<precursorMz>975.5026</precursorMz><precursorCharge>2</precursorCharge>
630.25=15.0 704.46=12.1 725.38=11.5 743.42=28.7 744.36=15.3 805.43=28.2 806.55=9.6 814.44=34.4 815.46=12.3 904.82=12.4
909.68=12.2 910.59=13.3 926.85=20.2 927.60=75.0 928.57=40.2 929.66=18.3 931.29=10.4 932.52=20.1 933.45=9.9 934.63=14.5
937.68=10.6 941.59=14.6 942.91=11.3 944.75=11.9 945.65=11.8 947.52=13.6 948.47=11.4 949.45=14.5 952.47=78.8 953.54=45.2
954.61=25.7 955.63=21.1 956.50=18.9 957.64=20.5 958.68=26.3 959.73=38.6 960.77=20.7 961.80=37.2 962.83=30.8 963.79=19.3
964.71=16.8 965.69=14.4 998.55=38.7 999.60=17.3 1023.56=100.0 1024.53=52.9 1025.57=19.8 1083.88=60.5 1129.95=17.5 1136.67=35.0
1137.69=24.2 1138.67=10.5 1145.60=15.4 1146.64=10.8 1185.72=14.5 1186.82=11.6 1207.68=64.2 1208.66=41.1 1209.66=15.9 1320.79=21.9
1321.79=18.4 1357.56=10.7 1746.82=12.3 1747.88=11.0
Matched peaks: 704.46 = y6 | 805.43 = y7 | 952.47 = y8 | 1023.56 = y9 | 1136.67 = y10 | 1207.68 = y11 | 1320.79 = y12 | 630.25 = b6 | 743.42 = b7 | 814.44 = b8 | 927.60 = b9 | 998.55 = b10 | 1145.60 = b11 | 1746.82 = b16 | 725.38 = b7-H2O | 910.59 = b9-NH3 | 744.36 = b7 13C | 806.55 = y7 13C | 815.46 = b8 13C | 928.57 = b9 13C | 953.54 = y8 13C | 999.60 = b10 13C | 1024.53 = y9 13C | 1137.69 = y10 13C | 1146.64 = b11 13C | 1208.66 = y11 13C | 1321.79 = y12 13C
Peptide: SDLDQAIAIAFTEEELGK (high, 90%)
Chemical formula: C85H136N20O32
Explained intensity: 56%
Backbone bonds with an ion: 8 of 17
Measured neutral mass: 1948.991 Da
Order not fixed by the main ion series: S1-A6, E13-L16, G17-K18

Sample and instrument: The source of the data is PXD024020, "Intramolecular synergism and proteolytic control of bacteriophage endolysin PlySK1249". Species in the dataset: Streptococcus agalactiae FSL S3-026 and Streptococcus dysgalactiae subsp. equisimilis SK1249. Peptides were produced with trypsin as the protease. Fragment m/z values are accurate only to about 0.5.